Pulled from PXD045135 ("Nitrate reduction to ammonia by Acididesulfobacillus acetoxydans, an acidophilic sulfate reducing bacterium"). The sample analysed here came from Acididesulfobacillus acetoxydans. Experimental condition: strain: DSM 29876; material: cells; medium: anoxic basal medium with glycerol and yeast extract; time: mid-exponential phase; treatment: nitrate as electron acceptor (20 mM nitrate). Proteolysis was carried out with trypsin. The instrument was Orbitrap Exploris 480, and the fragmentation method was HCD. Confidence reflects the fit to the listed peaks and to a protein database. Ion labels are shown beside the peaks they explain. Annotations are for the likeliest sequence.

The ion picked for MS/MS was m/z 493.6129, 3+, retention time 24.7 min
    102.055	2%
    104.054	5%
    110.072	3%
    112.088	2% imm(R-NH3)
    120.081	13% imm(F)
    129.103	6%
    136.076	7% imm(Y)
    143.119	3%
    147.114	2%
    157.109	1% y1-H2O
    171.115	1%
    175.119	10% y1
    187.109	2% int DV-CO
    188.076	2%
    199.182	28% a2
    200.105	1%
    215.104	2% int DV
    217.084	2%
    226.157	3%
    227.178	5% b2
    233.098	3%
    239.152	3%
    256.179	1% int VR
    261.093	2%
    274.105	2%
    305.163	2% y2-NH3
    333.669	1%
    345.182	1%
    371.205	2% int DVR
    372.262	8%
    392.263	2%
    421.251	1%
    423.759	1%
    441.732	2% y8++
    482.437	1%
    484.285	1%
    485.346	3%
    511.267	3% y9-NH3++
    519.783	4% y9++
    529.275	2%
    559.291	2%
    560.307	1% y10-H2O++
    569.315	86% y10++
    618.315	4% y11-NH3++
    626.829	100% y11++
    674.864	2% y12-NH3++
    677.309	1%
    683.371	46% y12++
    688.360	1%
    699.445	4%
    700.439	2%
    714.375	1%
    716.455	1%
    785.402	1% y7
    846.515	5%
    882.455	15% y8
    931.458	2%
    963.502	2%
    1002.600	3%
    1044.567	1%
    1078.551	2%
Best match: LLDVRPSGGYVFR
Confidence in the match: confident, 99%
Alternative assignments: none
Modified residues: none | Chemical formula: C68H107N19O18 | Calculated monoisotopic mass: 1477.8041 Da | Precursor error: +8.6 ppm | Matched intensity: 79% | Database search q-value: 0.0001 | Order taken from the database: S7-F12
Another precursor seems to contribute: MESEGVFDVLPKK [z=3] - y1 147.114, b2 261.093, y3 372.262, y4 485.346, y6 699.445, y7 846.515, y9 1002.600